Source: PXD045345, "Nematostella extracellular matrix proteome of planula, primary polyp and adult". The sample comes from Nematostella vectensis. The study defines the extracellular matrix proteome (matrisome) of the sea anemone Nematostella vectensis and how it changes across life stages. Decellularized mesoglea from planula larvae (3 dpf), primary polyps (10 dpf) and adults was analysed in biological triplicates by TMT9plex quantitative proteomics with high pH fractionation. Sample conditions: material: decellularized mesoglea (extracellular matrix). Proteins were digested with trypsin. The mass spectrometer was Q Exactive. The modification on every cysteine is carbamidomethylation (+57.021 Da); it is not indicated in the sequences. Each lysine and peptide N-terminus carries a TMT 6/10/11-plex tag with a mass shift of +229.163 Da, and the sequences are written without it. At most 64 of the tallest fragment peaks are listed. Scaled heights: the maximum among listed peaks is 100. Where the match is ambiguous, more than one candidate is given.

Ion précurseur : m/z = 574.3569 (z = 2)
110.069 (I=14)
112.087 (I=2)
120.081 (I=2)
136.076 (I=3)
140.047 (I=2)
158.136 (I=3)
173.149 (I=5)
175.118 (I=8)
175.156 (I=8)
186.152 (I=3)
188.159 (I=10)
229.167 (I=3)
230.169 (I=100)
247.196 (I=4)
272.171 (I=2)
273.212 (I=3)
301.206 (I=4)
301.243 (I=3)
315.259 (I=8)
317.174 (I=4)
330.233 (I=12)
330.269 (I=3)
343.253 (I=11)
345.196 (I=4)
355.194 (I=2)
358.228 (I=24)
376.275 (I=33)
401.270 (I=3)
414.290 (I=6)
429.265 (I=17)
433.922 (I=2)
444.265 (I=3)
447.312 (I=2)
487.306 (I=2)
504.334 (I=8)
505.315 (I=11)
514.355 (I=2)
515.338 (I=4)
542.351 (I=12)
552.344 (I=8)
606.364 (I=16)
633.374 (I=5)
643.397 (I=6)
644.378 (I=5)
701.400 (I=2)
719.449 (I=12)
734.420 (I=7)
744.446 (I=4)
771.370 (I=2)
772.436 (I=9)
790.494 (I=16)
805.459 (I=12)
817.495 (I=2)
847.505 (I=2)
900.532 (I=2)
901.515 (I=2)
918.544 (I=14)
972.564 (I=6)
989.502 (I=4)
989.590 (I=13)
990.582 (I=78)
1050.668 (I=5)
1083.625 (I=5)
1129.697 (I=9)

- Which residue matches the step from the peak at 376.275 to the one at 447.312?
  The spacing of 71.037 matches alanine (A), whose residue mass is 71.037.

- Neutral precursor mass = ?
  Applying (m/z − 1.00728) × 2 yields 1146.699 Da.

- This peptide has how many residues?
  Length: 7 residues.

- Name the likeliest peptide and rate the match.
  {"IATEGAK": 0.99}

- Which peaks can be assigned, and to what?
  y1+ 376.275 | y2+ 447.312 | y3+ 504.334 | y4+ 633.374 | y5+ 734.420 | y6+ 805.459 | b1+ 343.253 | b2+ 414.290 | b3+ 515.338 | b4+ 644.378 | b5+ 701.400 | b6+ 772.436 | y3-NH3+ 487.306 | a1+ 315.259 | a6+ 744.446 | cleaved tag 230.169